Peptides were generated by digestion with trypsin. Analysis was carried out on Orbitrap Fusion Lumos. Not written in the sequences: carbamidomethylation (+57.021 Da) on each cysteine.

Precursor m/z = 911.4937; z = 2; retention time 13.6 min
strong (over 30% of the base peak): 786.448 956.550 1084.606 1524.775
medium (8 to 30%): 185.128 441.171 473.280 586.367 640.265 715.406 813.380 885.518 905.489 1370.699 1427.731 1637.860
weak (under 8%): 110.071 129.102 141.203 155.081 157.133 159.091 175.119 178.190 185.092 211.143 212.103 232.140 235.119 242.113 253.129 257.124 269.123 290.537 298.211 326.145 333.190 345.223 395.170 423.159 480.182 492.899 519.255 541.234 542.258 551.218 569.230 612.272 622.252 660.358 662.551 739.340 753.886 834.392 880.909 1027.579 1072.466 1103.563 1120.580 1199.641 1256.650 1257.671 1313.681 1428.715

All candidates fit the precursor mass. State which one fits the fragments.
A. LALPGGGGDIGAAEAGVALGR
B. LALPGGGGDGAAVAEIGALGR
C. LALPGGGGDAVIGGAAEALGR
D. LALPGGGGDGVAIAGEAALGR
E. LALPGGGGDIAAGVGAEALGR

Option B. The counts of b and y ions that match are 13 for A, 20 for B, 13 for C, 14 for D and 13 for E.

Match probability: 99%
Fragment ions: 1524.775 y18, 1084.606 y12, 786.448 y8, 956.550 y10, 885.518 y9, 441.171 internal PGGGGD, 1427.731 y17, 185.128 b2, 473.280 y5, 586.367 y6, 715.406 y7, 1370.699 y16, 1637.860 y19, 1313.681 y15, 1199.641 y13, 1027.579 y11, 269.123 internal PGGG, 155.081 internal PG, 175.119 y1, 232.140 y2, 1256.650 y14, 157.133 a2, 212.103 internal PGG, 753.886 y18-H2O(2+), 345.223 y3, 326.145 internal PGGGG, 298.211 b3, 211.143 internal LP